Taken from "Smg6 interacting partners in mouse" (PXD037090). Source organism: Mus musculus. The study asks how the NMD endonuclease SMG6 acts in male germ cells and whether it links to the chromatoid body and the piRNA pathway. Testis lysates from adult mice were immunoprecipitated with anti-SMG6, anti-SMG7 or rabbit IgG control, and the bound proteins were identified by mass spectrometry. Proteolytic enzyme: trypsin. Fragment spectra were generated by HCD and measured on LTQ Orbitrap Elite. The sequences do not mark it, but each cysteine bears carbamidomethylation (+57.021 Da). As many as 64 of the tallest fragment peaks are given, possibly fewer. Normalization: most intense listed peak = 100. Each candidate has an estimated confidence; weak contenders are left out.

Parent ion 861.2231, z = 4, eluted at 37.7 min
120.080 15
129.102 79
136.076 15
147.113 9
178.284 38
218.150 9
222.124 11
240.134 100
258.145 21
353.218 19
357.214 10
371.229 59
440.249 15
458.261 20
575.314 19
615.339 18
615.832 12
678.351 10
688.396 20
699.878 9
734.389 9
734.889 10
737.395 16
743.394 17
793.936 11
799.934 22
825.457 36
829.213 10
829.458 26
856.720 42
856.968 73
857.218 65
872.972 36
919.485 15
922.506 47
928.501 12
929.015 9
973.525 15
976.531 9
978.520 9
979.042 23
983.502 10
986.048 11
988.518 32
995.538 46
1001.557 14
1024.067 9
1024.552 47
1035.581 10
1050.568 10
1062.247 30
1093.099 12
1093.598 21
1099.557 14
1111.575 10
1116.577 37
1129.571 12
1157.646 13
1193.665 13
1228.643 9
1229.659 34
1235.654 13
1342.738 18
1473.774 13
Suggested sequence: EKISPSTDSLAKDLIVSALMLIQYHLTQQAK
Match confidence: 99%
Chemical formula: C153H257N39O48S
Precursor error: +1.3 ppm
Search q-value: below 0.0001
Matched peaks:
| m/z | ion |
|---|---|
| 129.10 | y1-H2O |
| 136.08 | Imm-Y |
| 147.11 | y1 |
| 218.15 | y2 |
| 240.13 | b2-H2O |
| 258.15 | b2 |
| 353.22 | b3-H2O |
| 357.21 | int(KDL) |
| 371.23 | b3 |
| 440.25 | b4-H2O |
| 458.26 | b4 |
| 575.31 | y5 |
| 615.34 | y10++ |
| 688.40 | y6 |
| 734.39 | b14-H2O++ |
| 734.89 | b14-H2O++ isotope |
| 737.40 | y12++ |
| 743.39 | b7 |
| 793.94 | y13++ |
| 799.93 | b15++ |
| 825.46 | y7 |
| 829.46 | y14++ |
| 856.72 | precursor-H2O++++ |
| 856.97 | precursor-NH3++++ |
| 857.22 | precursor-NH3++++ isotope |
| 872.97 | y15++ |
| 922.51 | y16++ |
| 928.50 | b18++ |
| 976.53 | b19-NH3++ |
| 979.04 | y17++ |
| 988.52 | y8 |
| 995.54 | y27+++ |
| 1024.55 | y28+++ |
| 1035.58 | y18++ |
| 1050.57 | b20++ |
| 1062.25 | y29+++ |
| 1093.10 | y19++ |
| 1093.60 | y19++ isotope |
| 1099.56 | y9-NH3 |
| 1116.58 | y9 |
| 1129.57 | b11 |
| 1229.66 | y10 |
| 1342.74 | y11 |
| 1473.77 | y12 |